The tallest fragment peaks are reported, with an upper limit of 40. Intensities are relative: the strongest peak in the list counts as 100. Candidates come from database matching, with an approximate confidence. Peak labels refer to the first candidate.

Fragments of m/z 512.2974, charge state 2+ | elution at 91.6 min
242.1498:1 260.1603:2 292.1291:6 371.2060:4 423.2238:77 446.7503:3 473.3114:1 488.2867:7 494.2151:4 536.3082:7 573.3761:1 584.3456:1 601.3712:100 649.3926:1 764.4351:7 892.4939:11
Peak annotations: 242.1498 is y2-H2O, 260.1603 is y2, 292.1291 is internal-YQ, 423.2238 is y3, 488.2867 is b4, 536.3082 is y4, 573.3761 is a5, 584.3456 is b5-NH3, 601.3712 is b5, 649.3926 is y5, 764.4351 is b6, 892.4939 is b7
First choice: VQFLIYQI
Match confidence: secure, 99%
Elemental formula: C51H78N10O12
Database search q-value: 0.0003
Organism: Homo sapiens
Precursor neutral mass: 1022.580 Da
Stretches of unproven order: V1-F3

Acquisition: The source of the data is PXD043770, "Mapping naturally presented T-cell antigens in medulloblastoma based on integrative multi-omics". The origin of the sample is Homo sapiens. Experimental condition: material: brain tumor tissue; clinical group: medulloblastoma; extract: HLA class I immunoprecipitation (W6/32). No protease step here; the peptides were measured undigested. Fragmentation: CID; instrument: Orbitrap Fusion Lumos.